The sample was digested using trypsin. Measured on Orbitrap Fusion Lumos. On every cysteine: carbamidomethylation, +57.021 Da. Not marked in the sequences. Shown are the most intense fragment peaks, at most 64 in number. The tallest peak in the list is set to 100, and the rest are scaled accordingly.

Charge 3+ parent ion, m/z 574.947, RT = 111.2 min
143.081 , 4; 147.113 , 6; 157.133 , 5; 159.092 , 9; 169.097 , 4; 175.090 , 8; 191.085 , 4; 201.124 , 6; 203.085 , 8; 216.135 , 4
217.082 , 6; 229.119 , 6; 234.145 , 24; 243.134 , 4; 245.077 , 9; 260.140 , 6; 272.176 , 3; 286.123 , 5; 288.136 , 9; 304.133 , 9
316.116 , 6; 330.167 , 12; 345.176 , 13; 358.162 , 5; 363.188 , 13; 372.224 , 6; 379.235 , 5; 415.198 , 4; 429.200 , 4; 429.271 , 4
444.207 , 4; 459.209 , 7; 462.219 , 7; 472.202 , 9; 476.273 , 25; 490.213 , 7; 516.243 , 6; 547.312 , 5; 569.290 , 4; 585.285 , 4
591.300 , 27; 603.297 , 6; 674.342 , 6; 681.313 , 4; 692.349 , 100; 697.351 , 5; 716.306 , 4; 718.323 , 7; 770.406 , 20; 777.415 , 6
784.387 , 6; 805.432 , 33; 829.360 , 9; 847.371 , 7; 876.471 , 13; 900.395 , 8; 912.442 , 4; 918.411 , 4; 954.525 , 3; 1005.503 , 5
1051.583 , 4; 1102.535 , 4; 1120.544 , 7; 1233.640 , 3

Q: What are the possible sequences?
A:
  MATWIDEAITDIESK (prob. 0.99)

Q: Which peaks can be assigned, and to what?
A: y6 (692.349) | y7 (805.432) | y5 (591.300) | y4 (476.273) | y2 (234.145) | y3 (363.188) | y3-H2O (345.176) | y8 (876.471) | internal-ITD (330.167) | internal-DE (245.077) | b4-H2O (472.202) | imm W (159.092) | internal-TW (288.136) | b7-H2O (829.360) | b3 (304.133) | b8-H2O (900.395) | a2 (175.090) | b2 (203.085) | b6 (718.323) | y10 (1120.544) | a4 (462.219) | b4 (490.213) | internal-TDIE (459.209) | b7 (847.371) | b5 (603.297) | internal-TD (217.082) | y6-H2O (674.342) | internal-ID (229.119) | internal-TW-CO (260.140) | internal-TWID (516.243) | y1 (147.113) | internal-DEA (316.116) | internal-ID-CO (201.124) | b3-H2O (286.123) | internal-IDE (358.162) | y9 (1005.503) | y2-H2O (216.135) | b8 (918.411) | internal-IE (243.134) | b5-H2O (585.285) | internal-IDEA (429.200) | internal-WID (415.198) | y10-H2O (1102.535) | y11 (1233.640)

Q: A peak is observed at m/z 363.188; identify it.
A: Peak at m/z 363.188, assigned y3: the last 3 residues (ESK), charge 1+.

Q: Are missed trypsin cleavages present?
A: Zero.